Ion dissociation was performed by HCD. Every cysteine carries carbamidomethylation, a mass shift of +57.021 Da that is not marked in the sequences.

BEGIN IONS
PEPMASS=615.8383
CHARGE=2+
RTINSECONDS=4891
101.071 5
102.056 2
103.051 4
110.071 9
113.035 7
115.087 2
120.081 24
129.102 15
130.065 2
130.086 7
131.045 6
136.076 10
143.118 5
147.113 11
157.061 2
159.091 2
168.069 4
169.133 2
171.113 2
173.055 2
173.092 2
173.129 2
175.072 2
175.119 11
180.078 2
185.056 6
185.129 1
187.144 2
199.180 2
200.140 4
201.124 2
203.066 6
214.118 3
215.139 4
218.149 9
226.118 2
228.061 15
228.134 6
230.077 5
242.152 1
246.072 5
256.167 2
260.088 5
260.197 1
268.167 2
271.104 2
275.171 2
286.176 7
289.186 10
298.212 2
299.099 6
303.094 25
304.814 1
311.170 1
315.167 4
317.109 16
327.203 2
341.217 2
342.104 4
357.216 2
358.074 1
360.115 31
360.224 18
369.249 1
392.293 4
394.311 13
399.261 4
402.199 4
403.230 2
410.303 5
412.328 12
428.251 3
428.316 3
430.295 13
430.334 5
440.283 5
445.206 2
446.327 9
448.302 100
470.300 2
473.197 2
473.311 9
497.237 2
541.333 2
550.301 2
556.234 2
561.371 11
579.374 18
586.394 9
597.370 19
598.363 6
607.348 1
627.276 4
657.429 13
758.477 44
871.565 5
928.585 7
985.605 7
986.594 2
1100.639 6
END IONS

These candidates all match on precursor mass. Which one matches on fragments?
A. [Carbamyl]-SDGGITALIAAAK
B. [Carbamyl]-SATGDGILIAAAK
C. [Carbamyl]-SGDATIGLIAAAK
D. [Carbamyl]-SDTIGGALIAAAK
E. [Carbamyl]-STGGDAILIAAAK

A fits best.

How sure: 99%
Peak assignments:
103.051: a1
129.102: y1-H2O
130.086: y1-NH3
131.045: b1
147.113: y1
200.140: y2-H2O
201.124: y2-NH3
214.118: AAA internal
218.149: y2
228.061: b2-H2O
228.134: GGI internal
230.077: DGG internal
246.072: b2
256.167: IAA internal
268.167: ITA-H2O internal
286.176: ITA internal
289.186: y3
298.212: ALI internal
303.094: b3
327.203: IAAA internal
342.104: b4-H2O
360.115: b4
360.224: y4
369.249: ALIA internal
399.261: ITAL internal
445.206: a5
473.197: b5
473.311: y5
556.234: b6-H2O
586.394: y6
627.276: b7-H2O
657.429: y7
758.477: y8
871.565: y9
928.585: y10
985.605: y11
1100.639: y12